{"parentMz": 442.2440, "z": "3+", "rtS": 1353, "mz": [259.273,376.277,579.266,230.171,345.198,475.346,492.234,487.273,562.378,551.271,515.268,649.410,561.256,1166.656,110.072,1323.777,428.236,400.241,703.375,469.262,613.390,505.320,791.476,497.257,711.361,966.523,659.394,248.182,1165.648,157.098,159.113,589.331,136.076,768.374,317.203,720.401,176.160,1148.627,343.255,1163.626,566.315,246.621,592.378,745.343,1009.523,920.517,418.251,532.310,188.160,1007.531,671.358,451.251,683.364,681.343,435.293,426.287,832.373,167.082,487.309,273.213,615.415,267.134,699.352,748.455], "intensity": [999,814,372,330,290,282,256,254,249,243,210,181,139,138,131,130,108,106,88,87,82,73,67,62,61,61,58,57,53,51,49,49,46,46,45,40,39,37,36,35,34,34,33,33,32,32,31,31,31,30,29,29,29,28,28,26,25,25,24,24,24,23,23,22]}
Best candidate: [TMT6plex]-DM[Oxidation]SPSSVK[TMT6plex], probability 99%
Mods: a TMT 6/10/11-plex tag on the N-terminus, oxidation on M2 and a TMT 6/10/11-plex tag on K8
Theoretical neutral mass: 1323.7110 Da
Error: -0.6 ppm
Bonds covered: 7 of 7
Protein match: Sporulation protein YdcC (ydcC, P96619)
Protein positions: 171-178
Observed mass: 1323.710 Da
Residues whose order the peaks leave open: none
Identified fragments:
y1	376.277
y2	475.346
y3	562.378
y4	649.410
b1	345.198
b2	492.234
b3	579.266
b2-CH4SO	428.236
b3-CH4SO	515.268
b3-H2O	561.256
b5-CH4SO	699.352
b5-H2O	745.343
b6-H2O	832.373
a1	317.203
a3	551.271
tag ion	230.171

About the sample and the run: The sample is from Bacillus subtilis PY79. Sample details: strain: PY79; material: mature spores; extract: high pH reversed-phase peptide fraction; fraction: 3. The digesting enzyme was trypsin. Tandem mass spectra were obtained on Orbitrap Fusion.